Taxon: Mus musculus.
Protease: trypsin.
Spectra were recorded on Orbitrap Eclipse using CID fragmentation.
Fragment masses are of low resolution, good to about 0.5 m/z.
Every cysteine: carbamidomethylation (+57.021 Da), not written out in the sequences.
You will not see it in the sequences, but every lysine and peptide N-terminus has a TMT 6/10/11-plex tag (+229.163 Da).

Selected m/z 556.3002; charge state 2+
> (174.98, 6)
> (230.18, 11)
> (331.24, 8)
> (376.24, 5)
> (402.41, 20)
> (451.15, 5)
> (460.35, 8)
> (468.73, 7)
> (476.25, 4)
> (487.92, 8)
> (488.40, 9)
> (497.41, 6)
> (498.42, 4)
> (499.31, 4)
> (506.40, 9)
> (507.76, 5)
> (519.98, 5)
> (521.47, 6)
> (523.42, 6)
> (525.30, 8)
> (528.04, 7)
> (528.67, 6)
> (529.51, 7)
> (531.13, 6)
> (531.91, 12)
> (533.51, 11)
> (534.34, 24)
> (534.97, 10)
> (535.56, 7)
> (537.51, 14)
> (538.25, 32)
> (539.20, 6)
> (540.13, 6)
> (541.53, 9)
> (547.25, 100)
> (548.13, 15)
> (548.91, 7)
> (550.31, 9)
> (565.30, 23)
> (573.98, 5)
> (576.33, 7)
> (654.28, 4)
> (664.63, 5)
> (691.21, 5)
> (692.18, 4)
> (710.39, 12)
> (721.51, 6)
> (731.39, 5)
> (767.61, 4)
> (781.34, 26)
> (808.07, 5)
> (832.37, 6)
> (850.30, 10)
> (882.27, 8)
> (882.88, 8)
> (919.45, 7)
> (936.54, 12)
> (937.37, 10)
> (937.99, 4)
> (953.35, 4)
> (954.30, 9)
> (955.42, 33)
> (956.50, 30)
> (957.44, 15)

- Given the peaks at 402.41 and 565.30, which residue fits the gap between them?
  The step is 162.89; tyrosine (Y) has residue mass 163.06 and matches it.

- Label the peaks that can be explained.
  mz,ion
174.98,y1
710.39,y6
781.34,y7
331.24,b1
402.41,b2
565.30,b3
850.30,b6
731.39,b5-18
832.37,b6-18
919.45,b7-18

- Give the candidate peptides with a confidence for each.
  TAYPSTSR
Certainty: 95%

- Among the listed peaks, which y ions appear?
  y1, y6 and y7.

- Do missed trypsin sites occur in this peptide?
  No site was missed.